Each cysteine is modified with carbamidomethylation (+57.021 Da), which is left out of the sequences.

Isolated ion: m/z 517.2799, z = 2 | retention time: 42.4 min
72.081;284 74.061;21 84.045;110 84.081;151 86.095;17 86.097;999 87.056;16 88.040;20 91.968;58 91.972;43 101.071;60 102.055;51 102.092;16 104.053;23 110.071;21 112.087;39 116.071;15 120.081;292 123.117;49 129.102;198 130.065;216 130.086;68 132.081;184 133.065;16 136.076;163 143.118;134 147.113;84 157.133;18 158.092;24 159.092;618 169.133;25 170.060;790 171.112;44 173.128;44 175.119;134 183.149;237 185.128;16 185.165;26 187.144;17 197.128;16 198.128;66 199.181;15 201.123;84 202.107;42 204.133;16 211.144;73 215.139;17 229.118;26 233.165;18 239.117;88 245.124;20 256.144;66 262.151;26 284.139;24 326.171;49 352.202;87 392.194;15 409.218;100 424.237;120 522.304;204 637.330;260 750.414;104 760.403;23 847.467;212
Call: WPIDLFSR (very high)
Mods: none
Chemical formula: C50H72N12O12
Calculated mass: 1032.5393 Da
Share of listed intensity explained: 53%
Cleavages seen: 7 of 7
Precursor neutral mass: 1032.545 Da
Stretches of unproven order: none
Marked peaks: Imm-L/I = 86.097; Imm-D = 88.040; Imm-R-17 = 112.087; Imm-F = 120.081; y1-17 = 158.092; Imm-W = 159.092; y1 = 175.119; PI-28 internal = 183.149; ID-28 internal = 201.123; PI internal = 211.144; ID internal = 229.118; y2-17 = 245.124; a2 = 256.144; y2 = 262.151; b2 = 284.139; PID internal = 326.171; y3-17 = 392.194; y3 = 409.218; y7^2 = 424.237; y4 = 522.304; y5 = 637.330; y6 = 750.414; y7 = 847.467

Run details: The digesting enzyme was trypsin. Acquisition: HCD on Q Exactive.